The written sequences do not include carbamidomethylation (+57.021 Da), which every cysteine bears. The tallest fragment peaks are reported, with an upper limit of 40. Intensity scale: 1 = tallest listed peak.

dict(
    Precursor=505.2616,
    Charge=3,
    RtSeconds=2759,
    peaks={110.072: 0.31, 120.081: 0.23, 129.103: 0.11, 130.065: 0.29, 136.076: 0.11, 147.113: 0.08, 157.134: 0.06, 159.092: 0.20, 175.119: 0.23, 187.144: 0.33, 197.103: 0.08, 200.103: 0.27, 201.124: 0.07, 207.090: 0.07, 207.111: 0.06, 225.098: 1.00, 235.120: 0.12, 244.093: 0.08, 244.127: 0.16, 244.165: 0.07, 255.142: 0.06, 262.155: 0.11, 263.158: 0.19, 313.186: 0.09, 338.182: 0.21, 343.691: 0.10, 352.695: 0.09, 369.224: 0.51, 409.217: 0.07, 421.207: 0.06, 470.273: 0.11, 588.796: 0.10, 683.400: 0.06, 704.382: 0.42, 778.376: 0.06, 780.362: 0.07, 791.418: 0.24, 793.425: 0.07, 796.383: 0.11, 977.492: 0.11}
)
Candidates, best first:
* SHIAQWSPHTPPR 99%
Monoisotopic mass: 1512.7586 Da
Precursor mass error: +2.9 ppm
Share of listed intensity explained: 65%
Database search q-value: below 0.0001
Source protein: Interleukin-6 receptor subunit beta (Il6st, Q00560)
Protein positions: 659-671
Protein's organism: Mus musculus
Precursor neutral mass: 1512.763 Da
Stretches of unproven order: S1-H2, P8-H9
Peak identities:
110.07  immonium H
159.09  immonium W
175.12  y(1)
197.10  a(2)
200.10  AQ internal
207.09  b(2)-H2O
225.10  b(2)
235.12  PH internal
255.14  y(2)-NH3
313.19  IAQ internal
338.18  b(3)
343.69  y(6)-H2O 2+
352.70  y(6) 2+
369.22  y(3)
409.22  b(4)
470.27  y(4)
588.80  y(10) 2+
704.38  y(6)
791.42  y(7)
977.49  y(8)

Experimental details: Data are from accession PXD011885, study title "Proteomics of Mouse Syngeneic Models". Origin (species): Mus musculus. Digest: trypsin. The mass spectrometer used was Q Exactive, with HCD as the fragmentation method.